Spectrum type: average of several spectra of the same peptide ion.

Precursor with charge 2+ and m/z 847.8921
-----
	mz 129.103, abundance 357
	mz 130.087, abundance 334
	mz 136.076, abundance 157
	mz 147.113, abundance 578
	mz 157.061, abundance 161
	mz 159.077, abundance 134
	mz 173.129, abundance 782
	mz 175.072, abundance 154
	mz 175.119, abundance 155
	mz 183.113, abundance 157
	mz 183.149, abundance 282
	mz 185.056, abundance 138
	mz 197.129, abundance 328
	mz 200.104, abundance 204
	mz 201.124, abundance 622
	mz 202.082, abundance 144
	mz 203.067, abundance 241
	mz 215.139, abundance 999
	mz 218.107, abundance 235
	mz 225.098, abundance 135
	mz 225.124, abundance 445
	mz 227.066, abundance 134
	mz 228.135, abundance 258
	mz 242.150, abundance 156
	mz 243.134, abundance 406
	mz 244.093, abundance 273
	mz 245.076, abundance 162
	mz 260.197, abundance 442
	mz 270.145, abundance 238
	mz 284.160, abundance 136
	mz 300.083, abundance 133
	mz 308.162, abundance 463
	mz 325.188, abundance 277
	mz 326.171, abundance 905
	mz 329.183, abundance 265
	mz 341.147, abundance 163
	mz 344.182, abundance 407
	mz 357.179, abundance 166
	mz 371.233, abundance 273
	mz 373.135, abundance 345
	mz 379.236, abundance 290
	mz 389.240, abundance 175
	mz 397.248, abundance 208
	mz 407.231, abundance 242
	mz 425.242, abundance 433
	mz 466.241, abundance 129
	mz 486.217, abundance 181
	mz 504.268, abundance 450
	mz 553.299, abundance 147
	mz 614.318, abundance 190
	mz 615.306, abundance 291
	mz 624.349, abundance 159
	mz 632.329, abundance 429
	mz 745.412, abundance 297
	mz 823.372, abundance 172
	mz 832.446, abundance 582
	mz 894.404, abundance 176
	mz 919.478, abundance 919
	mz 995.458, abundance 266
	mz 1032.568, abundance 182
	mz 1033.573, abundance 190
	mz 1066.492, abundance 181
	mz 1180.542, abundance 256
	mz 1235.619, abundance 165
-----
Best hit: (fo)-FEPLNATANQDYQR
Certainty: fairly high, 90%
Matched intensity: 8% | Bond coverage: 7 of 13 | Protein: Endolytic peptidoglycan transglycosylase RlpA (rlpA, P10100) | Protein positions: 50-63 | Protein's organism: Escherichia coli | Order taken from the database: F1-L4, N9-D11, Y12-Q13
Peak labels: 995.458 y8 | 1180.542 y10 | 1066.492 y9 | 894.404 y7 | 823.372 y6 | 136.076 imm. Y | 175.119 y1 | 466.241 y3

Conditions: Sample origin: Escherichia coli. Fragmented using HCD.